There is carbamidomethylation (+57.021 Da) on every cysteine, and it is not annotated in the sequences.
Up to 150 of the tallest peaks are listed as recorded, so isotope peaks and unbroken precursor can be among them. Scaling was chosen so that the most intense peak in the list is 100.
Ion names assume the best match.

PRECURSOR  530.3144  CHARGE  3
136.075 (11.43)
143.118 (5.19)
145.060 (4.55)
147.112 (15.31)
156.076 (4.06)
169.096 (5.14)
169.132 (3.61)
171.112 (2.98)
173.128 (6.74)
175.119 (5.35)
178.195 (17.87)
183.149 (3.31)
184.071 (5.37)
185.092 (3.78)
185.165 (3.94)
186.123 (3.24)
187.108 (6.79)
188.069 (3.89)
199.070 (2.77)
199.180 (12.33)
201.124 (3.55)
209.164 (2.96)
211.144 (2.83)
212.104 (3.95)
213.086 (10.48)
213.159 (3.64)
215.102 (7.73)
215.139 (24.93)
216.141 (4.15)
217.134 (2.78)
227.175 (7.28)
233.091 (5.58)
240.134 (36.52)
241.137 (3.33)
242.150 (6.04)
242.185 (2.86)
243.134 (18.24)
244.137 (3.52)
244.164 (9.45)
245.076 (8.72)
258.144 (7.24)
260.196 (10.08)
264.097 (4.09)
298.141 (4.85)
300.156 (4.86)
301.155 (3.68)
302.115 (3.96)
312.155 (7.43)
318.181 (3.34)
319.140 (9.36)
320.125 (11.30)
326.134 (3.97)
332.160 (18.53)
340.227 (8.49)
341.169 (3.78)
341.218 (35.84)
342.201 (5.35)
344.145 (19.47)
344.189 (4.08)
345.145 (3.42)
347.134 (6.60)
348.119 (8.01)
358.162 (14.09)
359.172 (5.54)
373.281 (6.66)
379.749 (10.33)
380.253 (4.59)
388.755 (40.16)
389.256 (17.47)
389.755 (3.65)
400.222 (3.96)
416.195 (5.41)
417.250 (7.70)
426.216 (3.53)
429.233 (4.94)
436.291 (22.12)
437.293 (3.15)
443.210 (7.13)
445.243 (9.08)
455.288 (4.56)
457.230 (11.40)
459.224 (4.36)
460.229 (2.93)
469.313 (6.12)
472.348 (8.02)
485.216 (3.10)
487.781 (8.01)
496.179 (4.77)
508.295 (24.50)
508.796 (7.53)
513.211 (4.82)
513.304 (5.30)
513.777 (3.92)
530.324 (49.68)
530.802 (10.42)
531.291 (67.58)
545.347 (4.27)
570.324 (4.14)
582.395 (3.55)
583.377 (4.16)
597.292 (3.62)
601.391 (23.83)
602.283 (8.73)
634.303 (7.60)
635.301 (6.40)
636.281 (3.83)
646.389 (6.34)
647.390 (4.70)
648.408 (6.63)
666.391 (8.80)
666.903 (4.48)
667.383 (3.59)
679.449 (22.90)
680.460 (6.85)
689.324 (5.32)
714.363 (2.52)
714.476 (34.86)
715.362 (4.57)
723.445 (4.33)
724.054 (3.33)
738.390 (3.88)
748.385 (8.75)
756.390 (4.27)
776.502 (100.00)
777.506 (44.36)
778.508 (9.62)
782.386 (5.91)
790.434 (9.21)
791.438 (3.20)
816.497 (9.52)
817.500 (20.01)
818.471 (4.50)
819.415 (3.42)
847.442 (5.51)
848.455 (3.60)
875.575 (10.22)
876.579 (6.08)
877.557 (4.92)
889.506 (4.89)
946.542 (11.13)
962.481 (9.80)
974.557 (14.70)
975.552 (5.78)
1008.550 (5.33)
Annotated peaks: 145.06 is b2, 147.11 is y1, 171.11 is y3^2, 240.13 is b3-H2O, 241.14 is b3-H2O M+1, 244.16 is y2, 258.14 is b3, 326.13 is int EDV-H2O, 340.23 is y6^2, 341.22 is y3, 344.15 is int EDV, 345.15 is int EDV M+1, 358.16 is int LED, 388.76 is y7^2, 389.26 is y7^2 M+1, 389.76 is y7^2 M+2, 436.29 is int PPIK, 437.29 is int PPIK M+1, 443.21 is int EDVV, 457.23 is int LEDV, 469.31 is y4, 582.40 is y5, 597.29 is b6-H2O, 679.45 is y6, 714.36 is b7, 776.50 is y7, 777.51 is y7 M+1, 778.51 is y7 M+2, 875.58 is y8, 876.58 is y8 M+1
Peptide: GSLLEDVVPPIKPPK
Estimated probability: 99%
Modified residues: none
Elemental formula: C74H125N17O21
Theoretical neutral mass: 1587.9236 Da
Bonds covered: 10 of 14
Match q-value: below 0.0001
From protein: Calmegin (CLGN, O14967)
Residues: 251-265
Measured neutral mass: 1587.921 Da
Residues the ladder does not order: G1-S2, L4-V7

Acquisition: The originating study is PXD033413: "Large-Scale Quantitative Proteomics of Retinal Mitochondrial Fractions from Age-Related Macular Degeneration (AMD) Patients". The material is from Homo sapiens. The sample: material: retinal pigment epithelium, organelle-enriched fraction; clinical group: no AMD (Minnesota Grading System stage 1). The peptides come from proteins digested with trypsin. The measurements were made on Orbitrap Fusion Lumos.